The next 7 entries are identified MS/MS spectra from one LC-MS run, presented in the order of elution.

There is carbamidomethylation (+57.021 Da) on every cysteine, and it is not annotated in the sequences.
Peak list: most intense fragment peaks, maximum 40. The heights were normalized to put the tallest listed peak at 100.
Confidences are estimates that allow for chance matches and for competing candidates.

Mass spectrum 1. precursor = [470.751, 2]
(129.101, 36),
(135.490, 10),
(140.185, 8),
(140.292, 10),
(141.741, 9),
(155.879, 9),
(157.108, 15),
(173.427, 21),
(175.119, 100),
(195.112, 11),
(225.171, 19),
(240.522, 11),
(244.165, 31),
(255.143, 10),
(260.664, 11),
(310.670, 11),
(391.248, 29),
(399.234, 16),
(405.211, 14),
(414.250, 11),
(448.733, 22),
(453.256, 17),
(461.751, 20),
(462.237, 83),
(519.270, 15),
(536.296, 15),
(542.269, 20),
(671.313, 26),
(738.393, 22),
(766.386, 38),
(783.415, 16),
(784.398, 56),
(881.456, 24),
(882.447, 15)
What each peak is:
175.12,y1 +R
405.21,y3 +TE
542.27,y4 +H
671.31,y5 +E
784.40,y6 +L
399.23,b3 +RLE
536.30,b4 +H
766.39,b6 +TE
157.11,y1-18
519.27,b4-17
738.39,a6
461.75,p-18^2
462.24,p-17^2
Plausible peptides:
1. RLEHTER 99%
Modified residues: none
Intensity explained: 56%
From protein: Ribonucleoprotein PTB-binding 1 (RAVER1, Q8IY67)
Protein's organism: Homo sapiens
Precursor neutral mass: 939.487 Da

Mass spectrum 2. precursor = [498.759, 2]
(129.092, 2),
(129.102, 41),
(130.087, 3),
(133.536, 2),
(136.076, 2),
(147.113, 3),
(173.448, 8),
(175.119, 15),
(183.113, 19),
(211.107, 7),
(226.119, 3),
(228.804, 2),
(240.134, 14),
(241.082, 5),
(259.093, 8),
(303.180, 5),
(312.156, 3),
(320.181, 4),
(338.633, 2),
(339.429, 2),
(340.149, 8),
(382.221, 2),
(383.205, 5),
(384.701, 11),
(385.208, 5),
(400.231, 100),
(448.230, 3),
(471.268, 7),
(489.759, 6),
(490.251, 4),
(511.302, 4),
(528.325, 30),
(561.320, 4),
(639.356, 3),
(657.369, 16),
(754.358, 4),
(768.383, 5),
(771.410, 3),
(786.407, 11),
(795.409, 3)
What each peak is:
175.12,y1 +R
303.18,y2 +Q
400.23,y3 +P
528.33,y4 +K
657.37,y5 +E
786.41,y6 +E
211.11,b2 +[-17.0265]-QV
340.15,b3 +E
382.22,y3-18
383.21,y3-17
511.30,y4-17
639.36,y5-18
320.18,y5-18^2
384.70,y6-18^2
183.11,a2
312.16,a3
489.76,p-18^2
490.25,p-17^2
226.12,internal PQ
241.08,internal EE-18
259.09,internal EE
Plausible peptides:
1. [-17.0265]-QVEEKPQR 99%
Modified residues: cyclisation to pyroglutamate on the N-terminus
Intensity explained: 70%
From protein: Cytoskeleton-associated protein 5 (CKAP5, Q14008)
Protein's organism: Homo sapiens
Precursor neutral mass: 995.503 Da

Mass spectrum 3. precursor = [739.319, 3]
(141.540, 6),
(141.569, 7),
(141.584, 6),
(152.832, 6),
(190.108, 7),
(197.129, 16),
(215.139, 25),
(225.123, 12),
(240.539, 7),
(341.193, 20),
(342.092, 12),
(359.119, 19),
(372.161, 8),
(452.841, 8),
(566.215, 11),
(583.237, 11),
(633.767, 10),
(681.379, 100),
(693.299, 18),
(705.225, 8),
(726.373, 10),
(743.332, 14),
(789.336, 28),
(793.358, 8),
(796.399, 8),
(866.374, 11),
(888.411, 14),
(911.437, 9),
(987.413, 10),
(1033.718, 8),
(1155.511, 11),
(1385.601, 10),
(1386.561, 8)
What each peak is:
681.38,y6
341.19,y6^2
796.40,y7 +D
911.44,y8 +D
1155.51,y10 +DE
1385.60,y12 +TE
693.30,y12^2
987.41,y17^2
633.77,y11-18^2
225.12,b2-18
583.24,b5-18
215.14,a2
359.12,internal DQD
Plausible peptides:
1. ELDQDMVTEDEDDPGSHKR 90%
Modified residues: none
Intensity explained: 57%
From protein: Bromodomain adjacent to zinc finger domain protein 1A (BAZ1A, Q9NRL2)
Protein's organism: Homo sapiens
Precursor neutral mass: 2214.935 Da

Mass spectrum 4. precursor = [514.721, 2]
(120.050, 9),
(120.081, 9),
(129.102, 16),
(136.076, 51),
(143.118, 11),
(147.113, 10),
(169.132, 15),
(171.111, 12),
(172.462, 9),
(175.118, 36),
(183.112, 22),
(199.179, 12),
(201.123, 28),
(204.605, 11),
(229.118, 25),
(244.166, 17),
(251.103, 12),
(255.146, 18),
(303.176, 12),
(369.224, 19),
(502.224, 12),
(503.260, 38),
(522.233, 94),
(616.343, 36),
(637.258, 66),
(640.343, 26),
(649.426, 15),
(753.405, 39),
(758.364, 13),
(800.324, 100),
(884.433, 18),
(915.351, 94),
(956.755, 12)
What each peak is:
175.12,y1 +R
522.23,y4 +SME
637.26,y5 +D
800.32,y6 +Y
915.35,y7 +D
229.12,b2 +LD
201.12,a2
136.08,imm(Y)
Plausible peptides:
1. LDYDSMER 99%
Modified residues: none
Intensity explained: 54%
From protein: FH1/FH2 domain-containing protein 1 (FHOD1, Q9Y613)
Protein's organism: Homo sapiens
Precursor neutral mass: 1027.427 Da

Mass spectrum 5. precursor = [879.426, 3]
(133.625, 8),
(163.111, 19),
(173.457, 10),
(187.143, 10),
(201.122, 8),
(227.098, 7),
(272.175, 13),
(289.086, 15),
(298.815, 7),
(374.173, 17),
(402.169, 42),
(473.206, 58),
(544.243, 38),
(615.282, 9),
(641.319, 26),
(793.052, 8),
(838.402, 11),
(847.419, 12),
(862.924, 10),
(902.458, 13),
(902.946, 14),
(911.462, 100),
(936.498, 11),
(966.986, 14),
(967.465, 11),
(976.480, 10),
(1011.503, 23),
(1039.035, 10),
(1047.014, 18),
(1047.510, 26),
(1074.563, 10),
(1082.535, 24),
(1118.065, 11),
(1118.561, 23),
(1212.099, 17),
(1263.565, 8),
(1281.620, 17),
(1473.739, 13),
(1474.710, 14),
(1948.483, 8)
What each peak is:
862.92,y16^2
911.46,y17^2 +P
1011.50,y19^2 +AE
1047.01,y20^2 +A
1082.54,y21^2 +A
1118.07,y22^2 +A
289.09,b2 +[+42.0106]-MD
402.17,b3 +L
473.21,b4 +A
544.24,b5 +A
615.28,b6 +A
902.46,y17-18^2
902.95,y17-17^2
966.99,y18-18^2
967.47,y18-17^2
374.17,a3
1047.51,y20^2+i
1118.56,y22^2+i
Plausible peptides:
1. [+42.0106]-MDLAAAAEPGAGSQHLEVRDEVAEK 90%
Modified residues: acetylation on the N-terminus
Intensity explained: 65%
From protein: DNA replication licensing factor MCM6 (MCM6, Q14566)
Protein's organism: Homo sapiens
Precursor neutral mass: 2635.256 Da

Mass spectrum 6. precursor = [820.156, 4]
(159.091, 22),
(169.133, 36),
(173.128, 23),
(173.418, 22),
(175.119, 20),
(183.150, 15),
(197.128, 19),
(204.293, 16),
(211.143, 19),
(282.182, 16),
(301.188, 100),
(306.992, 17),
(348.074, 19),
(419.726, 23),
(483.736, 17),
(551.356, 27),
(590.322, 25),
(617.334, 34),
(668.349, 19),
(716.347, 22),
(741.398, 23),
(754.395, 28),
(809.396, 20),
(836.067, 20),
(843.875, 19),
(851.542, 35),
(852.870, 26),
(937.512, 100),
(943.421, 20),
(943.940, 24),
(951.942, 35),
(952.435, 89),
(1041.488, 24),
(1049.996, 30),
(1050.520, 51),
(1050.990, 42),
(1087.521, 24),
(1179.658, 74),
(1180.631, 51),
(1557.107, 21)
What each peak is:
175.12,y1 +R
617.33,y5
754.40,y6 +H
1087.52,y9 +GFE
951.94,y16^2
1050.00,y18^2 +PV
741.40,b6
419.73,b7^2 +P
937.51,b8 +V
1179.66,b10 +IE
590.32,b10^2
943.42,y16-17^2
1041.49,y18-17^2
Plausible peptides:
1. LDQDRLPVIEPVSINEENEGFEHNTQVR 90%
Modified residues: none
Intensity explained: 36%
From protein: Non-structural maintenance of chromosomes element 4 homolog A (NSMCE4A, Q9NXX6)
Protein's organism: Homo sapiens
Precursor neutral mass: 3276.595 Da

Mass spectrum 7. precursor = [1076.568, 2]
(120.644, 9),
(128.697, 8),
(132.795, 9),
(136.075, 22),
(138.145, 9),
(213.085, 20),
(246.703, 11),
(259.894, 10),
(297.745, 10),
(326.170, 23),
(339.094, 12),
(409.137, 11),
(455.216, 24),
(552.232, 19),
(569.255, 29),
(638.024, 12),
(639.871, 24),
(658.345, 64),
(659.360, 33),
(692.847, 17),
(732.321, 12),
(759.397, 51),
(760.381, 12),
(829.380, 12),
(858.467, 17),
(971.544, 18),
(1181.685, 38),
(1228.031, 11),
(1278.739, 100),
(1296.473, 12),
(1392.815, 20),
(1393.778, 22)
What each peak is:
658.35,y6
759.40,y7 +T
858.47,y8 +V
971.54,y9 +L
1181.69,y11 +PL
1278.74,y12 +P
639.87,y12^2
213.09,internal PD
326.17,internal PDL
455.22,internal PDLE
569.26,internal PDLEN
136.08,imm(Y)
Plausible peptides:
1. AAYPDLENPPLLVTPSQQAK 90%
Modified residues: none
Intensity explained: 61%
From protein: Arginine--tRNA ligase, cytoplasmic (RARS1, P54136)
Protein's organism: Homo sapiens
Precursor neutral mass: 2151.121 Da

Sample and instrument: The sample was sourced from Homo sapiens. Conditions of this sample: strain: HEK293T; material: cells; genotype: 3x-FLAG empty vector; treatment: anti-FLAG pull-down; extract: anti-FLAG immunoprecipitation. Enzyme: trypsin. Note that the data were acquired on Orbitrap Fusion with HCD fragmentation.